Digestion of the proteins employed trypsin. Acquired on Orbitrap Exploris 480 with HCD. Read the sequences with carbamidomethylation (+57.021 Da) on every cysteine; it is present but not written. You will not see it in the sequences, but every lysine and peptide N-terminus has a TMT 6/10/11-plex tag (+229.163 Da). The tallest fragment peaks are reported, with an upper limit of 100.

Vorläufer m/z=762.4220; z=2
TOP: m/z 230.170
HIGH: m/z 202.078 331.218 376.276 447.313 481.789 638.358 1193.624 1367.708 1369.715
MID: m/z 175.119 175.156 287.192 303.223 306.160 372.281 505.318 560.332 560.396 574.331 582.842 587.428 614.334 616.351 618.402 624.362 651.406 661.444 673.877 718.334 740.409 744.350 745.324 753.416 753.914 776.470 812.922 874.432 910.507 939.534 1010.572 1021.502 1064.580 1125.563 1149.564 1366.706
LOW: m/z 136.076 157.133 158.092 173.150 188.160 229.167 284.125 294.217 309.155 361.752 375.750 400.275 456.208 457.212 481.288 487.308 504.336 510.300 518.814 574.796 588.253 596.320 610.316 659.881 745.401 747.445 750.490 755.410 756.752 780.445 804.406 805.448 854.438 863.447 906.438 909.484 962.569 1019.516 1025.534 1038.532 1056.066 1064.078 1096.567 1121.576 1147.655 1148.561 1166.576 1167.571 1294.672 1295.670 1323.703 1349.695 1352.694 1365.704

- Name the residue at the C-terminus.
  Lysine [K].

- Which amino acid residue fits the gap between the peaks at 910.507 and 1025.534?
  Peak-to-peak difference 115.027; matches aspartate (D), residue mass 115.027.

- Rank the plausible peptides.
  1. TPADYELEK | 99%

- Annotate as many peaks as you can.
  intact tag at 230.170; y1 at 376.276; y8 at 1193.624; b1 at 331.218; y5 at 910.507; b4 at 614.334; a1 at 303.223; y3 at 618.402; p-NH3++ at 753.914; b8 13C at 1149.564; p-H2O++ at 753.416; y2 at 505.318; a2 at 400.275; b6 at 906.438; b8 at 1148.561; imm. Y at 136.076; y6 at 1025.534; y2-H2O at 487.308; y4 at 747.445; b7 at 1019.516; PAD internal at 284.125; b4-H2O at 596.320; y7 at 1096.567

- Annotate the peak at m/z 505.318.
  m/z 505.318 represents y2, namely the last 2 residues (EK), charge 1+.